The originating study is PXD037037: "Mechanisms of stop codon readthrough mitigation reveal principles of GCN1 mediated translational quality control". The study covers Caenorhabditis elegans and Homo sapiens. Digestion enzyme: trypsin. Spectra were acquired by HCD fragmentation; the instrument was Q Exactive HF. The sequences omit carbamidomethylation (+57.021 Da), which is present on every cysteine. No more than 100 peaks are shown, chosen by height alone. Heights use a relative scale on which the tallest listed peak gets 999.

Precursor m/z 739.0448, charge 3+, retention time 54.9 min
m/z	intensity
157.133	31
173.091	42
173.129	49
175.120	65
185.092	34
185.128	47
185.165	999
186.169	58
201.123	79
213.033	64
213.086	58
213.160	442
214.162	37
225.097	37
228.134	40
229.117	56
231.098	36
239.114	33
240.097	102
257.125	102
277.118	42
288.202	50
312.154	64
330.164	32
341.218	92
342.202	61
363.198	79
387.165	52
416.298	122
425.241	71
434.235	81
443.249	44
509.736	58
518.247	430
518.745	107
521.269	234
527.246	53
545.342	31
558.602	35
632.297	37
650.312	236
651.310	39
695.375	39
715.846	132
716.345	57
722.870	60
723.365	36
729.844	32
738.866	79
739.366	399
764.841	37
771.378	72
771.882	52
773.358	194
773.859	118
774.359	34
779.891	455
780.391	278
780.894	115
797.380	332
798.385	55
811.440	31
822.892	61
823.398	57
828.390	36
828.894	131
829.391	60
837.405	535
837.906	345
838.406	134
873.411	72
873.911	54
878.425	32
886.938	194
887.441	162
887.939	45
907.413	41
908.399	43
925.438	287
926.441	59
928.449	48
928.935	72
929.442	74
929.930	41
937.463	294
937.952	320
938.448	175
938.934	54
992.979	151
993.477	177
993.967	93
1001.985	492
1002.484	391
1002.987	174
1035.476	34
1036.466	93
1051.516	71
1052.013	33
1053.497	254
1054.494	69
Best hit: LVETVN[+0.9840]NNFSERHEEIRK, probability 95%
Molecular formula: C94H151N29O33; Monoisotopic mass: 2214.1029 Da; Precursor error: +4.4 ppm; Matched intensity: 53%; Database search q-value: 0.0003; Species: Caenorhabditis elegans
Explained peaks:
- internal TV-CO, 173.13
- a2, 185.17
- a2 M+1, 186.17
- internal TV, 201.12
- internal ET-H2O, 213.09
- b2, 213.16
- b2 M+1, 214.16
- internal VE, 229.12
- internal ET, 231.10
- internal VET-H2O, 312.15
- internal VET, 330.16
- b3, 342.20
- y3, 416.30
- b4-H2O, 425.24
- b4, 443.25
- y4, 545.34
- y11++, 722.87
- y11++ M+1, 723.37
- y12++, 779.89
- y12++ M+1, 780.39
- y12++ M+2, 780.89
- y6, 811.44
- y13-NH3++, 828.89
- y13-NH3++ M+1, 829.39
- y13++, 837.41
- y13++ M+1, 837.91
- y13++ M+2, 838.41
- y14-NH3++, 878.43
- y14++, 886.94
- y14++ M+1, 887.44
- y14++ M+2, 887.94
- y15-H2O++, 928.45
- y15++, 937.46
- y16-H2O++, 992.98
- y16-H2O++ M+1, 993.48
- y16++, 1001.99
- y16++ M+1, 1002.48
- y16++ M+2, 1002.99
- y17++, 1051.52
- y17++ M+1, 1052.01